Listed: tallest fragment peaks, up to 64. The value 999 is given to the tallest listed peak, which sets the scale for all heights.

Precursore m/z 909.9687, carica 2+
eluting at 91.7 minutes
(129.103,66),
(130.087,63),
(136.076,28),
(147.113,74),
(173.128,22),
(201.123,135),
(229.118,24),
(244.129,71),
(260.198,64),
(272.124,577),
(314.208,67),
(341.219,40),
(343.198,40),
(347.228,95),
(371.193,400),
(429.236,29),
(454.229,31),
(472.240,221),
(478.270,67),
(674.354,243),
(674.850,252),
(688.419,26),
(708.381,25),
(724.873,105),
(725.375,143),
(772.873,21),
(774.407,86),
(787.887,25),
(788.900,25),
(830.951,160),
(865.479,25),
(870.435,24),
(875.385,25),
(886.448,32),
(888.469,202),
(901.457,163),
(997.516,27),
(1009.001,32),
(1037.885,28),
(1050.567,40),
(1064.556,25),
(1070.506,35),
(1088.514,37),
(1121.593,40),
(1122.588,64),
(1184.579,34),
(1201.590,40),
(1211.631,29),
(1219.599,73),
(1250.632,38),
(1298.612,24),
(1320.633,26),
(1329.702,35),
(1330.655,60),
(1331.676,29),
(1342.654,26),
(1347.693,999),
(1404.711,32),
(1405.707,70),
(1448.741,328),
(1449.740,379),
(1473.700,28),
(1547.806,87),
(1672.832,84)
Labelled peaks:
m/z 147.113: y1
m/z 260.198: y2
m/z 347.228: y3
m/z 478.270: y4
m/z 708.381: y6
m/z 1050.567: y8
m/z 1121.593: y9
m/z 1250.632: y10
m/z 1347.693: y11
m/z 674.354: y11^2
m/z 1448.741: y12
m/z 724.873: y12^2
m/z 1547.806: y13
m/z 774.407: y13^2
m/z 830.951: y14^2
m/z 272.124: b2
m/z 371.193: b3
m/z 472.240: b4
m/z 1672.832: b14
m/z 129.103: y1-18
m/z 130.087: y1-17
m/z 1330.655: y11-17
m/z 454.229: b4-18
m/z 244.129: a2
m/z 343.198: a3
m/z 901.457: precursor-17^2
m/z 173.128: int(VT-28)
m/z 201.123: int(VT)
m/z 314.208: int(IVT)
m/z 674.850: y11^2 M+1
m/z 725.375: y12^2 M+1
m/z 1449.740: y12 M+1
Candidates, best first:
1. [Carbamyl]-DIVTPEAWRVMMSLK | 99%
PTMs: carbamylation on the N-terminus
Theoretical neutral mass: 1817.9168 Da
Backbone bonds with an ion: 12 of 14
Protein's organism: Homo sapiens
Precursor neutral mass: 1817.923 Da
Stretches of unproven order: W8-R9, V10-M11

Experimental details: Species: Homo sapiens. Conditions of this sample: strain: U2OS; treatment: untreated; time: 0 h; extract: His10-SUMO-2 conjugate purification (denaturing). Proteins were proteolysed with trypsin. Spectra were acquired by HCD fragmentation.